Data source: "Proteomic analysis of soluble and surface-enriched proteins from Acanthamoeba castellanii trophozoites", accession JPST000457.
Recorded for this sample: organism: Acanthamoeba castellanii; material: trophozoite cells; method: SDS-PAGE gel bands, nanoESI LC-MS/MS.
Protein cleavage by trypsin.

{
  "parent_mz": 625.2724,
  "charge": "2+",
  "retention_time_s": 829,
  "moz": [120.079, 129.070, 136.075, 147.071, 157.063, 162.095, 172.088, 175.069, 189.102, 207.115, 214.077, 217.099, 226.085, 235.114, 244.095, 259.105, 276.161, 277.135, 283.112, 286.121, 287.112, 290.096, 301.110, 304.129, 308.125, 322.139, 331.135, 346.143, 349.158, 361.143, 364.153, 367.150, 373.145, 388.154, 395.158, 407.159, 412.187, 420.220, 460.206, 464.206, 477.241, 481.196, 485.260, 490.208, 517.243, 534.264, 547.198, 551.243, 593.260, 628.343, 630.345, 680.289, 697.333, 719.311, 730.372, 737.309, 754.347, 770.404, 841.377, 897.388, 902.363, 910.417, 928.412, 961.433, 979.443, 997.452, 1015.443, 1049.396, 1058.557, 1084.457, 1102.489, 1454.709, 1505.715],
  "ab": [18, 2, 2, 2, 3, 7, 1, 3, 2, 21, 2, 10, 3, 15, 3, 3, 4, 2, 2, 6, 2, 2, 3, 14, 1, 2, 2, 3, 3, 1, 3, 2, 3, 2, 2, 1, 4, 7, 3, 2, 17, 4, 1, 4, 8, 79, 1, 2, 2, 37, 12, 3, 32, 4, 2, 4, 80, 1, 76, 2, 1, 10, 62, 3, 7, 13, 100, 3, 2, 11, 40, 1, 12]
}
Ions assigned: y11 = 1015.443 | y8 = 754.347 | y6 = 534.264 | y9 = 841.377 | y10 = 928.412 | y12 = 1102.489 | y7 = 697.333 | a2 = 207.115 | F immonium = 120.079 | y5 = 477.241 | b3-H2O = 304.129 | y12-H2O = 1084.457 | b2-H2O = 217.099 | y6-NH3 = 517.243 | y4 = 420.220 | y2 = 276.161 | y9-H2O 2+ = 412.187 | y8-NH3 = 737.309 | int. GGGS = 259.105 | y7-NH3 = 680.289 | int. SS = 175.069 | int. SSGY = 395.158 | b3 = 322.139 | Y immonium = 136.075 | int. SGY = 308.125
Ranking: {"FSSSSGYGGGSSR(me)": "85%"}
Modified residues: methylation on R13 | Theoretical neutral mass: 1248.5371 Da | Precursor error: -5.5 ppm | Backbone bonds with an ion: 10 of 12 | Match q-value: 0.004 | Observed mass: 1248.530 Da | Order taken from the database: G10-S11, S12-R13